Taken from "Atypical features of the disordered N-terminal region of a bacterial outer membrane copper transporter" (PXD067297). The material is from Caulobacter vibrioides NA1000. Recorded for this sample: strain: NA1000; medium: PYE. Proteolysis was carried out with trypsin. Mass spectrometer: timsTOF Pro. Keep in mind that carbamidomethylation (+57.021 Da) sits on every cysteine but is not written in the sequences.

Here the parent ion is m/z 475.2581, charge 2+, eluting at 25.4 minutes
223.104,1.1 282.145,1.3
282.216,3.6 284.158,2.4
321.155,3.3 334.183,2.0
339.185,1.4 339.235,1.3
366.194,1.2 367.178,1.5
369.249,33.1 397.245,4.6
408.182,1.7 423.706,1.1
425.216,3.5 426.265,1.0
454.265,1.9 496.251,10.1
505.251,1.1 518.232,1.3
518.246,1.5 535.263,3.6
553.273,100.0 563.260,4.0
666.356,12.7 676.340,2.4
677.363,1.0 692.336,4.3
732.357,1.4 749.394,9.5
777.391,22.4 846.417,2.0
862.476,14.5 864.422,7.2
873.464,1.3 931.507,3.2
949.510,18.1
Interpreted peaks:
- 284.158: b3
- 321.155: y2-17
- 366.194: y7-18^2+
- 369.249: a4
- 397.245: b4
- 408.182: y3-17
- 425.216: y3
- 454.265: b5
- 496.251: y4
- 535.263: y5-18
- 553.273: y5
- 666.356: y6
- 732.357: y7-17
- 749.394: y7
- 862.476: y8
- 949.510: precursor
What it could be:
1. SLT(-h2o)IGASYR [fairly confident]
Formula: C42H68N12O13; Share of listed intensity explained: 77%; Bonds covered: 6 of 8; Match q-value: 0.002; Species: Caulobacter vibrioides; Measured neutral mass: 948.502 Da; Order not fixed by the main ion series: S7-R9